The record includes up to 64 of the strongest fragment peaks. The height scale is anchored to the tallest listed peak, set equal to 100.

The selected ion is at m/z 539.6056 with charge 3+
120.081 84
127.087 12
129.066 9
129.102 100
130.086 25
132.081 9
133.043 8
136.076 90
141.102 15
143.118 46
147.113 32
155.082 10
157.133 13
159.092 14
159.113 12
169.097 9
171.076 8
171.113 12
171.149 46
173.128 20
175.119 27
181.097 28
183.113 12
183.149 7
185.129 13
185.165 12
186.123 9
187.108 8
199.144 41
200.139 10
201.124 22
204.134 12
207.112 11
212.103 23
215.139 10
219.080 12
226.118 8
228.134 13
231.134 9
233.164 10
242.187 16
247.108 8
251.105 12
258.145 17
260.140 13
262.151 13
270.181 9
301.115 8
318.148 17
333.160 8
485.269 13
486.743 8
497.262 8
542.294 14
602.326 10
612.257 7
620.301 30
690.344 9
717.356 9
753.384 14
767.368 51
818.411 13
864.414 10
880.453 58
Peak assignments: 147.113 -> y1 +K, 602.326 -> y5, 717.356 -> y6 +D, 864.414 -> y7 +F, 186.123 -> b1 +[Carbamidomethyl]-K, 542.294 -> b5, 753.384 -> b7 +PN, 129.102 -> y1-H2O, 130.086 -> y1-NH3, 242.187 -> y2-H2O, 226.118 -> b2-NH3, 120.081 -> immonium F
First choice: [Carbamidomethyl]-KGEGLPNFDNNNIK [speculative, 25%] / K[Carbamidomethyl]GEGLPNFDNNNIK [speculative, 10%]
Too few site-determining ions to place the modification firmly.

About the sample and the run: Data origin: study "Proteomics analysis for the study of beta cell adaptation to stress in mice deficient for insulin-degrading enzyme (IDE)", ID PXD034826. Biological source: Mus musculus. Experimental condition: strain: NOD; material: pancreatic islets. Enzyme used for proteolysis: trypsin. Instrument for these spectra: timsTOF. Fragment peaks have been charge-reduced to 1+ wherever their charge could be determined.